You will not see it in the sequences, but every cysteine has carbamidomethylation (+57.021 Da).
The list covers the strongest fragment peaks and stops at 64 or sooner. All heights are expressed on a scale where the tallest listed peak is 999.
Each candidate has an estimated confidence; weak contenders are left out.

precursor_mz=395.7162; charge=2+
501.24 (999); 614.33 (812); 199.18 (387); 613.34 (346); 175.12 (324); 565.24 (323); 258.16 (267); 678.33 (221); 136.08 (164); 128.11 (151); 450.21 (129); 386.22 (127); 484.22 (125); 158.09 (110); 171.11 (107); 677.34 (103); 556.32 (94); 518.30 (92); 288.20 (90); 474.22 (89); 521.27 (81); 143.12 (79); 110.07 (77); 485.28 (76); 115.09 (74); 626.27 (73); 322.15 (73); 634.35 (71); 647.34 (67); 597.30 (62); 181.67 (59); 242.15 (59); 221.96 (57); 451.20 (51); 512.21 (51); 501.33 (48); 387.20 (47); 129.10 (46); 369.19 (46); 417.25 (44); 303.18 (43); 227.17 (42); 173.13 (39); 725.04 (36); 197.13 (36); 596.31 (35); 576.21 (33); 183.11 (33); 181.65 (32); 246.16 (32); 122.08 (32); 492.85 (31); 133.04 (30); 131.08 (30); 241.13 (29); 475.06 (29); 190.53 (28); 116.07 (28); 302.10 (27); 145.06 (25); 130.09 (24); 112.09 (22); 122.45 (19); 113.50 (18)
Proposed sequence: IGAVAM(ox)GR
How sure: 85%
PTMs: oxidation on M6
Chemical formula: C32H59N11O10S
Monoisotopic mass: 789.4167 Da
Intensity explained: 23%
Bond coverage: 5 of 7
Protein match: OXPP cycle protein OpcA (opcA, O06813)
Location: 24-31
Stretches of unproven order: A5-G7
Peak labels:
501.24 (999) = ?; 614.33 (812) = ?; 199.18 (387) = ?; 613.34 (346) = y7-CH4SO; 175.12 (324) = y1; 565.24 (323) = ?; 258.16 (267) = ?; 678.33 (221) = ?; 136.08 (164) = ?; 128.11 (151) = ?; 450.21 (129) = y4; 386.22 (127) = y4-CH4SO; 484.22 (125) = ?; 158.09 (110) = y1-NH3; 171.11 (107) = b2; 677.34 (103) = y7; 556.32 (94) = y6-CH4SO; 518.30 (92) = ?; 288.20 (90) = ?; 474.22 (89) = ?; 521.27 (81) = ?; 143.12 (79) = a2; 110.07 (77) = ?; 485.28 (76) = y5-CH4SO; 115.09 (74) = ?; 626.27 (73) = ?; 322.15 (73) = ?; 634.35 (71) = ?; 647.34 (67) = ?; 597.30 (62) = ?; 181.67 (59) = ?; 242.15 (59) = b3; 221.96 (57) = ?; 451.20 (51) = ?; 512.21 (51) = ?; 501.33 (48) = ?; 387.20 (47) = p-NH3++; 129.10 (46) = ?; 369.19 (46) = ?; 417.25 (44) = ?; 303.18 (43) = ?; 227.17 (42) = ?; 173.13 (39) = ?; 725.04 (36) = ?; 197.13 (36) = ?; 596.31 (35) = ?; 576.21 (33) = ?; 183.11 (33) = ?; 181.65 (32) = ?; 246.16 (32) = ?; 122.08 (32) = ?; 492.85 (31) = ?; 133.04 (30) = ?; 131.08 (30) = ?; 241.13 (29) = ?; 475.06 (29) = ?; 190.53 (28) = ?; 116.07 (28) = ?; 302.10 (27) = ?; 145.06 (25) = ?; 130.09 (24) = ?; 112.09 (22) = R-NH3 immonium; 122.45 (19) = ?; 113.50 (18) = ?

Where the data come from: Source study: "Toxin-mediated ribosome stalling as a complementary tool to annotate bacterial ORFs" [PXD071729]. In terms of species, the sample is from Mycobacterium tuberculosis H37Rv. Proteolysis: trypsin. Note that the instrument was Orbitrap Eclipse.